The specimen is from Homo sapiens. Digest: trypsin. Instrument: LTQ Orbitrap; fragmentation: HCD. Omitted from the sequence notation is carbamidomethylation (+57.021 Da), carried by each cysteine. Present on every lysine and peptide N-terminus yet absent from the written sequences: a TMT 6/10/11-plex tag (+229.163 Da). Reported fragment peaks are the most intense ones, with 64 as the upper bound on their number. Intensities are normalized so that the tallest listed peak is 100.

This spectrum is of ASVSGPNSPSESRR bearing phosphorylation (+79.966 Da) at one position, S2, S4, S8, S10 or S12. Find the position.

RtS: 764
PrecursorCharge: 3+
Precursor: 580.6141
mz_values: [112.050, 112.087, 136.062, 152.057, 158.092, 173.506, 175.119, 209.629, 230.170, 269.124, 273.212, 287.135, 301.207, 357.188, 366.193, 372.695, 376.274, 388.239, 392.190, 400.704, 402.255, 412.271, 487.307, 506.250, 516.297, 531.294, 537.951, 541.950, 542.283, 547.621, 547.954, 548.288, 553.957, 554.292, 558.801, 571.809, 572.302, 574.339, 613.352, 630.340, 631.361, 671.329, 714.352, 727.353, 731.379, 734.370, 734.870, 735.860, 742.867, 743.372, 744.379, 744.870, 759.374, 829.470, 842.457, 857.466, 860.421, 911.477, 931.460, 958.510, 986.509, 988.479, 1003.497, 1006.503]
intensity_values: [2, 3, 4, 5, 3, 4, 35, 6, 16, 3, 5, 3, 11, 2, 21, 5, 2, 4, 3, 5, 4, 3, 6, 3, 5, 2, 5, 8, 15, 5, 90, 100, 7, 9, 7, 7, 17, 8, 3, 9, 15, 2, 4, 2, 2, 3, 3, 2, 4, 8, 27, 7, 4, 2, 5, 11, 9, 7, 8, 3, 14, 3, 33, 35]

Site: S8. Peptide: ASVSGPNS(+79.97)PSESRR. Placement on S8 fits y6(2+) at 366.193 and y6 at 731.379; placement on S10 does not. With the modification on S8 there is a fit to b4 at 574.339, b5 at 631.361 and b7 at 842.457; with it on S4 there is not. Ion(s) y3(2+) at 209.629, y6(2+) at 366.193 and y6 at 731.379: match for S8, no match for S12.

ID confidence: very high
Ions assigned: 112.09 is Imm-R-17 | 158.09 is y1-17 | 175.12 is y1 | 209.63 is y3(2+) | 230.17 is cleaved tag | 269.12 is int GPN | 273.21 is a1 | 301.21 is b1 | 357.19 is y6-18(2+) | 366.19 is y6(2+) | 388.24 is b2 | 400.70 is y7-98(2+) | 487.31 is b3 | 506.25 is y9-98(2+) | 547.95 is precursor-98(3+) | 548.29 is precursor-98(3+) M+1 | 574.34 is b4 | 613.35 is b5-18 | 631.36 is b5 | 671.33 is y13-98(2+) | 714.35 is y6-17 | 731.38 is y6 | 734.37 is b13-98(2+) | 734.87 is b13-98(2+) M+1 | 842.46 is b7 | 911.48 is b8-98